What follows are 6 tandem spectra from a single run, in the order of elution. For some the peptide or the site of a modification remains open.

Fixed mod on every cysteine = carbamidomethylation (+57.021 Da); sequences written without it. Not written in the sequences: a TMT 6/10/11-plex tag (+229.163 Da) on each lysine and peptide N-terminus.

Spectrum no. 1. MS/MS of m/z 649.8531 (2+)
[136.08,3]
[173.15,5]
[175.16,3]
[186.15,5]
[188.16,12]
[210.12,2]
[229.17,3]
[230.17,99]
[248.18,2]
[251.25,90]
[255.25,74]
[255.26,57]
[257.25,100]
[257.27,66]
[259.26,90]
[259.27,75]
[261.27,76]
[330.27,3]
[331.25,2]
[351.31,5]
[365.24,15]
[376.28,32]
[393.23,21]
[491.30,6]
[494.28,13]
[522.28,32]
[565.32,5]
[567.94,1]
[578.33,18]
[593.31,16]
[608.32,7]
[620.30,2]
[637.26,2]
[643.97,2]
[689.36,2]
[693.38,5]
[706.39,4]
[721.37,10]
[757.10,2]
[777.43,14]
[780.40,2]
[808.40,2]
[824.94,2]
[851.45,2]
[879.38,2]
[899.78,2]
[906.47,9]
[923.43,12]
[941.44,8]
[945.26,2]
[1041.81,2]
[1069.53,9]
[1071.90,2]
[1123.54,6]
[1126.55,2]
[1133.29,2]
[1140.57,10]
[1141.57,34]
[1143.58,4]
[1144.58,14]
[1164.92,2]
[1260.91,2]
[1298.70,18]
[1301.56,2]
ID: YEAQSDK, probability 99%
Interpreted peaks:
136.08	Y immonium
230.17	intact tag
365.24	a1
376.28	y1
393.23	b1
491.30	y2
494.28	a2
522.28	b2
565.32	a3
578.33	y3
593.31	b3
689.36	y4-NH3
693.38	a4
706.39	y4
721.37	b4
777.43	y5
780.40	a5
808.40	b5
906.47	y6
923.43	b6
1298.70	precursor

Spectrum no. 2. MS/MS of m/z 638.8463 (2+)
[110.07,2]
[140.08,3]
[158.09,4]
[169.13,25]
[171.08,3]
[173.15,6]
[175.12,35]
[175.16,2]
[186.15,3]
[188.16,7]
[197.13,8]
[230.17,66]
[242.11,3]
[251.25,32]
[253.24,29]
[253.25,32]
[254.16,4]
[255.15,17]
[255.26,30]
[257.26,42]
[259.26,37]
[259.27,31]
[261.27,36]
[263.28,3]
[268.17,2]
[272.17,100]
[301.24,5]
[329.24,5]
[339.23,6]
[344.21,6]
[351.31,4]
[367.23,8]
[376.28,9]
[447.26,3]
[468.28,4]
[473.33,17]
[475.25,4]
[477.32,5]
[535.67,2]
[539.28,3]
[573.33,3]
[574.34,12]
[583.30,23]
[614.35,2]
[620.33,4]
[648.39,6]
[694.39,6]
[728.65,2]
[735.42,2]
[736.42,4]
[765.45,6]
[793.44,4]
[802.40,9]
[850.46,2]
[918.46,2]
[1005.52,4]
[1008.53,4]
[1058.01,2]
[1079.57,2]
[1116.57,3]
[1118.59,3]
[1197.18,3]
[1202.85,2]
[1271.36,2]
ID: HTDPIPDPR, probability 99%
Interpreted peaks:
110.07	H immonium
158.09	y1-NH3
175.12	y1
230.17	intact tag
254.16	y2-H2O
255.15	y2-NH3
272.17	y2
339.23	a1
367.23	b1
468.28	b2
583.30	b3
694.39	y6
765.45	a5
793.44	b5
1005.52	b7

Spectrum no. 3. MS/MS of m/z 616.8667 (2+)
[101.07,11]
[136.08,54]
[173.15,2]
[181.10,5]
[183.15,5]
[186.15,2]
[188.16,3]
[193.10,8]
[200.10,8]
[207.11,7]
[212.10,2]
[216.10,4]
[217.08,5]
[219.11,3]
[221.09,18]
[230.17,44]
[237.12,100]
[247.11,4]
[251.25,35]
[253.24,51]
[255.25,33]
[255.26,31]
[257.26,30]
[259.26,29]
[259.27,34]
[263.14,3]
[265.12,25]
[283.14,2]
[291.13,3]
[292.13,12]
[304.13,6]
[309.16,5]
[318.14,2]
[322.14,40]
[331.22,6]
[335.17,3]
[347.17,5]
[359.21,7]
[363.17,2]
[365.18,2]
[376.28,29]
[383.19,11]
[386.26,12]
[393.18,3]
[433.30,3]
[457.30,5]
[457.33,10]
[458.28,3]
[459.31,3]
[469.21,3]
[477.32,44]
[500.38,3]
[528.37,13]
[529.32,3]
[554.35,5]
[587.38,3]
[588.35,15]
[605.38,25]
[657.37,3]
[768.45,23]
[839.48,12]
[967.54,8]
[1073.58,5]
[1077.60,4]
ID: EVAQAEK, probability 60%; else anything else, probability 40%
Interpreted peaks:
101.07	Q immonium
230.17	intact tag
331.22	a1
359.21	b1
376.28	y1
458.28	b2
529.32	b3
657.37	b4

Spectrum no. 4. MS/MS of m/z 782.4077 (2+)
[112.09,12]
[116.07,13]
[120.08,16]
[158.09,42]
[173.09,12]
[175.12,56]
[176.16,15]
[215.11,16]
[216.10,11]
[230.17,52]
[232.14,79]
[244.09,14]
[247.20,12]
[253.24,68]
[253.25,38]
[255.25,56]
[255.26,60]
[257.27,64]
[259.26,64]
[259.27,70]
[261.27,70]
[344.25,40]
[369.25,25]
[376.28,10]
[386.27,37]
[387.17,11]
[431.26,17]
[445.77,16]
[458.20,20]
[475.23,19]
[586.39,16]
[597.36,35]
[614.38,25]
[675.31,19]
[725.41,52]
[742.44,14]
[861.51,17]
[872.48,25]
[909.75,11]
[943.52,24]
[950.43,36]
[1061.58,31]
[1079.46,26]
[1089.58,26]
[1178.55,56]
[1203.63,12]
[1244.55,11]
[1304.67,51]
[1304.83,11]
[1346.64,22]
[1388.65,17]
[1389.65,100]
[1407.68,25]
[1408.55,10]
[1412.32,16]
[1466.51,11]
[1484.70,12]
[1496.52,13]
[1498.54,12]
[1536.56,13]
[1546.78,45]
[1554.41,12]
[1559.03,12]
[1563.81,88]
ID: RVEQFAENEGR, probability 99%
Interpreted peaks:
112.09	R-NH3 immonium
120.08	F immonium
158.09	y1-NH3
175.12	y1
215.11	y2-NH3
230.17	intact tag
232.14	y2
386.27	b1
458.20	y4-NH3
475.23	y4
586.39	a3
597.36	b3-NH3
614.38	b3
675.31	y6
725.41	b4-NH3
742.44	b4
872.48	b5-NH3
943.52	b6-NH3
950.43	y8
1079.46	y9
1089.58	b7
1178.55	y10
1203.63	b8
1563.81	precursor

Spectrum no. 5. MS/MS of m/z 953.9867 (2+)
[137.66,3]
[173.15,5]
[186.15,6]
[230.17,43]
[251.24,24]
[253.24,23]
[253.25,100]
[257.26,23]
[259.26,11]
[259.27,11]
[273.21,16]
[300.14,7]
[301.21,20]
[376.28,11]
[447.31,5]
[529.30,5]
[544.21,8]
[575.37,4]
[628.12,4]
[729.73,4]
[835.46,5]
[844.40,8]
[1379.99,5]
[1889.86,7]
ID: APMAEDVEMEQAK, probability 99%
Interpreted peaks:
230.17	intact tag
273.21	a1
300.14	int. PMA
301.21	b1
376.28	y1
447.31	y2
529.30	b3
544.21	int. PMAED
575.37	y3
835.46	y5
844.40	b6

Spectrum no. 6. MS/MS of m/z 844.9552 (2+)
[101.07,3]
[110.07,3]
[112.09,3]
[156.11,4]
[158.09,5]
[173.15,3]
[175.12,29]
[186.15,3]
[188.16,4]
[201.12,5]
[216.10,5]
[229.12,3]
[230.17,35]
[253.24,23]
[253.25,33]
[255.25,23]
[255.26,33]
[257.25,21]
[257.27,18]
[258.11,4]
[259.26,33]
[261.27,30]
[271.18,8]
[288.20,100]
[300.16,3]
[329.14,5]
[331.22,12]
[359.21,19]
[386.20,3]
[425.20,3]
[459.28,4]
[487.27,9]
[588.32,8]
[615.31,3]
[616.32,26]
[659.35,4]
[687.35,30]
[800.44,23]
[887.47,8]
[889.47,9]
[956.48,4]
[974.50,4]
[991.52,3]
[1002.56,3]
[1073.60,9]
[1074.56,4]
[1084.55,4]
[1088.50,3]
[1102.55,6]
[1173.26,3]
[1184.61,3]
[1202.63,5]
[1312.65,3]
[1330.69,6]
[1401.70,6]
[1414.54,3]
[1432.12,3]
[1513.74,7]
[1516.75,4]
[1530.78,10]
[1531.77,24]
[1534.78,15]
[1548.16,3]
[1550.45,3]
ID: EQEALSSQLADLR, probability 99%
Interpreted peaks:
101.07	Q immonium
112.09	R-NH3 immonium
158.09	y1-NH3
175.12	y1
201.12	int. LS
216.10	int. SQ
229.12	int. DL
230.17	intact tag
258.11	int. QE
271.18	y2-NH3
288.20	y2
300.16	int. LAD
329.14	int. QEA
331.22	a1
359.21	b1
386.20	y3-NH3
459.28	a2
487.27	b2
588.32	a3
616.32	b3
659.35	a4
687.35	b4
800.44	b5
887.47	b6
889.47	y8
956.48	b7-H2O
974.50	b7
1002.56	y9
1073.60	y10
1074.56	a8
1084.55	b8-H2O
1102.55	b8
1202.63	y11
1330.69	y12
1401.70	b11

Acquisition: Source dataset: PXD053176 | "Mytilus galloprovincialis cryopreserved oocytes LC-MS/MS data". Organism(s): Mytilus galloprovincialis. Recorded for this sample: material: oocytes; multiplexed conditions: seawater control, DMSO 1.5 M, ethylene glycol 1.5 M, each cryoprotectant with flash freezing or monitored slow freezing; fraction: 2. The peptides come from proteins digested with trypsin. Which instrument? LTQ Orbitrap Elite.